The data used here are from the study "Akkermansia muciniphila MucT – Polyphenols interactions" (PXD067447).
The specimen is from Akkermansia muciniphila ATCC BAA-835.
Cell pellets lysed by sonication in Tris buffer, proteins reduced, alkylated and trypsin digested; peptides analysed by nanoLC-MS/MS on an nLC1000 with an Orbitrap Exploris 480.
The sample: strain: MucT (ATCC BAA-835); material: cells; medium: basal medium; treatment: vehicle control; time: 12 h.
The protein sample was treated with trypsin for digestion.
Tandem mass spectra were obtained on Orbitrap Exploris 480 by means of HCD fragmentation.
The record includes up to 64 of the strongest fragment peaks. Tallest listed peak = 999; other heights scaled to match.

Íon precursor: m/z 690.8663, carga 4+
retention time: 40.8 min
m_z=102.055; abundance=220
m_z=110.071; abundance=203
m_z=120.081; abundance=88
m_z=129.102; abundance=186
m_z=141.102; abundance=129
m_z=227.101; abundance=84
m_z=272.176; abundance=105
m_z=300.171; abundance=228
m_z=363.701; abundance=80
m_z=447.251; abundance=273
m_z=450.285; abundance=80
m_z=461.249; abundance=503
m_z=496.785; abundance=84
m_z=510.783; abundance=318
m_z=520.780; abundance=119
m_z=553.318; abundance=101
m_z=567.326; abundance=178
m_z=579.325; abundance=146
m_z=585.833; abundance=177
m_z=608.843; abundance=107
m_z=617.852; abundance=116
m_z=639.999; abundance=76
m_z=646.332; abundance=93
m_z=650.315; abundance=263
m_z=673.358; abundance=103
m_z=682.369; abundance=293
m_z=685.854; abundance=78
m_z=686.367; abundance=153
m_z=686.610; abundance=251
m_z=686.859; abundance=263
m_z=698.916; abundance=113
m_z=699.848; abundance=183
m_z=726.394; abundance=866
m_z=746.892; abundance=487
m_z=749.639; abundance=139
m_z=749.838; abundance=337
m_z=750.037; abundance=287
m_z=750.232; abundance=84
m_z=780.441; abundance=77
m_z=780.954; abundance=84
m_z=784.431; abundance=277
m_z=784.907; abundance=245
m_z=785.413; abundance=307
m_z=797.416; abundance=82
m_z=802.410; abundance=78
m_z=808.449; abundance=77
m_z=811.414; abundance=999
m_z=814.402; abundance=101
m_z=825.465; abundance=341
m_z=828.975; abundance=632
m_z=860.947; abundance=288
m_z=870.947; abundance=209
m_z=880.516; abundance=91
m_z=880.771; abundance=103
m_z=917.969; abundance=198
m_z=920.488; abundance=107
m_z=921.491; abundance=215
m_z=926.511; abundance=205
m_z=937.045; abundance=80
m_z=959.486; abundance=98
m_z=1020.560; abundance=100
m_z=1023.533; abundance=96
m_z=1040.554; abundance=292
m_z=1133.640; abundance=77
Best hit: SRLEQLGHVLTEEEVNTVFERFK
Confidence: 99%
Matched intensity: 64% | Bond coverage: 14 of 22 | From protein: 2-isopropylmalate synthase (leuA, B2ULC1) | Observed mass: 2759.436 Da | Residues whose order the peaks leave open: S1-G7, R21-K23
Fragment matches: [(102.055, "immonium E"), (110.071, "immonium H"), (120.081, "immonium F"), (129.102, "y1-H2O"), (363.701, "y5²⁺"), (450.285, "y3"), (461.249, "b8²⁺"), (510.783, "b9²⁺"), (520.780, "y8²⁺"), (567.326, "b10²⁺"), (579.325, "y4"), (608.843, "b11-H2O²⁺"), (617.852, "b11²⁺"), (682.369, "b12²⁺"), (686.367, "precursor-H2O⁴⁺"), (686.610, "precursor-NH3⁴⁺"), (686.859, "precursor-NH3⁴⁺ M+1"), (726.394, "y5"), (746.892, "b13²⁺"), (784.431, "b7"), (802.410, "b14-H2O²⁺"), (811.414, "b14²⁺"), (814.402, "y13²⁺"), (825.465, "y6"), (860.947, "b15²⁺"), (870.947, "y14²⁺"), (917.969, "b16²⁺"), (920.488, "y15²⁺"), (921.491, "b8"), (926.511, "y7"), (959.486, "b17-H2O²⁺"), (1020.560, "b9"), (1023.533, "y8-NH3"), (1040.554, "y8"), (1133.640, "b10")]